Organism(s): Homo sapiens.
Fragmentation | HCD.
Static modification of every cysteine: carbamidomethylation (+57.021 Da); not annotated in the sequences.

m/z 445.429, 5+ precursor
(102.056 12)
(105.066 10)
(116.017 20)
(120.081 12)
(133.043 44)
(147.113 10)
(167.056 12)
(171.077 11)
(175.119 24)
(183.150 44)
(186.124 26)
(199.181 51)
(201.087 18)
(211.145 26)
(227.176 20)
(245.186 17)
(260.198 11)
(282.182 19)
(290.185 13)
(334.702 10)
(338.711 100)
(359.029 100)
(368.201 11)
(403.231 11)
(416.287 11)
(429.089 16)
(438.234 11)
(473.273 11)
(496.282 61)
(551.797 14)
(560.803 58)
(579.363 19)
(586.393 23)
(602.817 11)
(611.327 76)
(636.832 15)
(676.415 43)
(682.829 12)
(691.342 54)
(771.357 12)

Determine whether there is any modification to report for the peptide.
No, none.

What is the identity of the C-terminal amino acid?
Arginine, written R.

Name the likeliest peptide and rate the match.
ILPIASSCCTEVSHHISRR
Confidence in the match: very strong

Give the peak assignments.
m/z 102.056: imm. E
m/z 133.043: imm. C(cam)
m/z 175.119: y1
m/z 199.181: a2
m/z 227.176: b2
m/z 282.182: internal PIA
m/z 334.702: y5²⁺
m/z 403.231: y6²⁺
m/z 438.234: y7-NH3²⁺
m/z 496.282: y8²⁺
m/z 551.797: y9-H2O²⁺
m/z 560.803: y9²⁺
m/z 602.817: y10-NH3²⁺
m/z 611.327: y10²⁺
m/z 682.829: y11-NH3²⁺
m/z 691.342: y11²⁺
m/z 771.357: y12²⁺

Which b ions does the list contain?
b2.

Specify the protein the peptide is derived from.
C-C motif chemokine 28 (CCL28, Q9NRJ3), residues 23 to 41.

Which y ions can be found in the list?
y1, y5, y6, y8, y9, y10, y11 and y12.